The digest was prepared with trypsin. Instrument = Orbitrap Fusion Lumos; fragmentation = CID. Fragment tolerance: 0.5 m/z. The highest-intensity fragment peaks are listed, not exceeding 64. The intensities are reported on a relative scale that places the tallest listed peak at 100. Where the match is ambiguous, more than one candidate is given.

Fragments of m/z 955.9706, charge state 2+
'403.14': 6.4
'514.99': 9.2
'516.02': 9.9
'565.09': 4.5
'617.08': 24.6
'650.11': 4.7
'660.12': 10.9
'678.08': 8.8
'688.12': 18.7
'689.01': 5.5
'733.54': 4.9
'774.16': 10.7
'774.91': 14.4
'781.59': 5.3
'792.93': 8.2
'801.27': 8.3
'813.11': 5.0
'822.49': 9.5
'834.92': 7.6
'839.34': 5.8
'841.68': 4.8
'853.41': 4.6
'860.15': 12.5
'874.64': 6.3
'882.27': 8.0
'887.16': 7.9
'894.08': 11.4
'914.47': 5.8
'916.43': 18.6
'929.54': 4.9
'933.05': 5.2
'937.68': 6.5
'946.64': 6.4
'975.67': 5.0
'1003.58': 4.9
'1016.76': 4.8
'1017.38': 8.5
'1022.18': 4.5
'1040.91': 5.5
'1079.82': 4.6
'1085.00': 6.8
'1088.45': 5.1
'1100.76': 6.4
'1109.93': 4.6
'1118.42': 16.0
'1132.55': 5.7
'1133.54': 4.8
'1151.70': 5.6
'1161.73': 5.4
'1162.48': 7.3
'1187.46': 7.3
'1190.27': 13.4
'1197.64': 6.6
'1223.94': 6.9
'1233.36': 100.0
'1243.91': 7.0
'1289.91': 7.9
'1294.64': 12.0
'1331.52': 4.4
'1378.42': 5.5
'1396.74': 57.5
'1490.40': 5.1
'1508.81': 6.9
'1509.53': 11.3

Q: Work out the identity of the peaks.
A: y3 = 403.14 | b6 = 514.99 | y4 = 516.02 | y5 = 617.08 | a7 = 650.11 | b7-H2O = 660.12 | b7 = 678.08 | y6 = 688.12 | y6 M+1 = 689.01 | b8 = 792.93 | y7 = 801.27 | b9 = 894.08 | y8 = 916.43 | y9 = 1017.38 | y10 = 1118.42 | y11 = 1233.36 | y12-H2O = 1378.42 | b15-H2O = 1490.40 | y13 = 1509.53

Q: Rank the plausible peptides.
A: SDGAALYDTTDLATLVER
P(correct): 0.99

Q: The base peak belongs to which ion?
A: The signal at m/z 1233.36 is annotated y11: the last 11 residues (DTTDLATLVER), charge 1+.

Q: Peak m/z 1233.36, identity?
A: m/z 1233.36 corresponds to y11, i.e. the last 11 residues (DTTDLATLVER), charge 1+.

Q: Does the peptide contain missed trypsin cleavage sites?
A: None were missed.

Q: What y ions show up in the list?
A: y3, y4, y5, y6, y7, y8, y9, y10, y11 and y13.